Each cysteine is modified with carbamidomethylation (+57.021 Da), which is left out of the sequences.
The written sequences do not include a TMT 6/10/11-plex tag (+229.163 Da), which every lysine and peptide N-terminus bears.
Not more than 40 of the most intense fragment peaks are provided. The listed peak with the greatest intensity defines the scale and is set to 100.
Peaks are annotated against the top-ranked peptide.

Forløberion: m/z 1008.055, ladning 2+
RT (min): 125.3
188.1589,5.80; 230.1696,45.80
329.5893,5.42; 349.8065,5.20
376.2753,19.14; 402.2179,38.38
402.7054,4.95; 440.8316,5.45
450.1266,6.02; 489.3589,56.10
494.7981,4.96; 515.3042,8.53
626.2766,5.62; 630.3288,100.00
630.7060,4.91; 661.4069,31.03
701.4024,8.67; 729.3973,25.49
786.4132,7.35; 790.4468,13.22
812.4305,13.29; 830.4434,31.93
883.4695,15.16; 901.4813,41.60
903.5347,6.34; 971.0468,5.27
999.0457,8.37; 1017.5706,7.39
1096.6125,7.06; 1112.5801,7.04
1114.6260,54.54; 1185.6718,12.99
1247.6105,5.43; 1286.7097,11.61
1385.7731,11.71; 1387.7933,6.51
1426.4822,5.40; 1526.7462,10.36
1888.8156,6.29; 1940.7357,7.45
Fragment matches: y1 at 376.2753, y2 at 489.3589, y4 at 661.4069, y5 at 790.4468, y6 at 903.5347, y7 at 1017.5706, y8 at 1114.6260, y9 at 1185.6718, y10 at 1286.7097, y11 at 1385.7731, b2 at 402.2179, b3 at 515.3042, b4 at 630.3288, b5 at 729.3973, b6 at 830.4434, b7 at 901.4813, b9 at 1112.5801, b13 at 1526.7462, y8-18 at 1096.6125, b6-18 at 812.4305, b7-18 at 883.4695, a5 at 701.4024, precursor-18^2+ at 999.0457, int. PNLEGD at 626.2766, intact tag at 230.1696
Plausible peptides:
#1 GDLDVTAPNLEGDLK [99%]
Mods: only the fixed ones
Formula: C82[13C]8H149N19[15N]2O30
Monoisotopic mass: 2014.0988 Da
Cleavages seen: 12 of 14
Source protein: AHNAK nucleoprotein (AHNAK, A0ABI8ARF9)
Organism: Felis catus
Measured neutral mass: 2014.095 Da

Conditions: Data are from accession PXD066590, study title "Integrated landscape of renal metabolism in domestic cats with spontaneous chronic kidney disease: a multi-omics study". The analysed material came from Felis catus. Conditions of this sample: material: kidney cortex. Digestion protease: trypsin. Data acquired on Orbitrap Fusion Lumos.